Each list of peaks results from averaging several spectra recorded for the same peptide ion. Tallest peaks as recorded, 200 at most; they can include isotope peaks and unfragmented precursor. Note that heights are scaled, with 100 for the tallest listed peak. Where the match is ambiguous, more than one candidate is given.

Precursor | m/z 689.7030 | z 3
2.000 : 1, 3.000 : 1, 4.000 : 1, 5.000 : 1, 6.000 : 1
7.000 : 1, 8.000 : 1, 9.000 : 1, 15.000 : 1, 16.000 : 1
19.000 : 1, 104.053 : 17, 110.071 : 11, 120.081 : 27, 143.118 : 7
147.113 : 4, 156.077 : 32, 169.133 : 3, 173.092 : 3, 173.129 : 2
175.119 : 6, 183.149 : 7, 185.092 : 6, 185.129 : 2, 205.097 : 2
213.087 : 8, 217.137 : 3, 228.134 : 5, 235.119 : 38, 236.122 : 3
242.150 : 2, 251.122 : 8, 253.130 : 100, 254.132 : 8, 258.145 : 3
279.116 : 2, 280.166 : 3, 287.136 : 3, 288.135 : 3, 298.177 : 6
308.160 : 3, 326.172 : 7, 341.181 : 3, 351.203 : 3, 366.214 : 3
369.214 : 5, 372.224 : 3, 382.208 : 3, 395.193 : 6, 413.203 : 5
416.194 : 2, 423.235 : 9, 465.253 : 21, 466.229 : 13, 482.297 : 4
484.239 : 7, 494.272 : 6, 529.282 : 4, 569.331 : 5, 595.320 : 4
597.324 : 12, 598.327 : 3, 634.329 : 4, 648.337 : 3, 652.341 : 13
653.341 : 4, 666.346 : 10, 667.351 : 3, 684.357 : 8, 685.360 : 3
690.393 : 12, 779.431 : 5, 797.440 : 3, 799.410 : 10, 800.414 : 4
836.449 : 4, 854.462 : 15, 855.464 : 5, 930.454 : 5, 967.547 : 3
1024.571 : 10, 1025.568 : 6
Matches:
1. DPISALSLGLGLMFGTAGLPH (99%)
Mods: none; Explained intensity: 84%; Cleavages seen: 19 of 20; From protein: Cation/acetate symporter ActP (actP, P32705); Residues: 260-280; Protein's organism: Escherichia coli; Stretches of unproven order: D1-P2
Peaks accounted for: y2 (253.130) | y2-H2O (235.119) | y1 (156.077) | imm(F) (120.081) | imm(M) (104.053) | b9 (854.462) | b5-H2O (466.229) | y7 (652.341) | b6 (597.324) | imm(H) (110.071) | b7-H2O (666.346) | b11 (1024.571) | y8 (799.410) | y4 (423.235) | b7 (684.357) | int MF-CO (251.122) | b2 (213.087) | y2 iso1 (254.132) | b3 (326.172) | b5 (484.239) | y5 (494.272) | b4-H2O (395.193) | a2 (185.092) | b11 iso1 (1025.568) | a3 (298.177) | b8-H2O (779.431) | a6 (569.331) | b4 (413.203) | b9 iso1 (855.464) | y9 (930.454) | int GLG (228.134) | int PISA (369.214) | y7 iso1 (653.341) | b9-H2O (836.449) | y6 (595.320) | y8 iso1 (800.414) | y7-H2O (634.329) | int PISAL (482.297) | int GTAG (287.136) | y2-H2O iso1 (236.122) | y3 (366.214) | b10 (967.547) | b6 iso1 (598.327) | int SLG (258.145) | b8 (797.440) | b7-H2O iso1 (667.351) | b7 iso1 (685.360) | b3-H2O (308.160) | int TA (173.092) | int FG (205.097) | int AGL (242.150) | int MF (279.116) | int AL (185.129)

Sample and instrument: The sample was obtained from Escherichia coli. MS/MS fragmentation: HCD.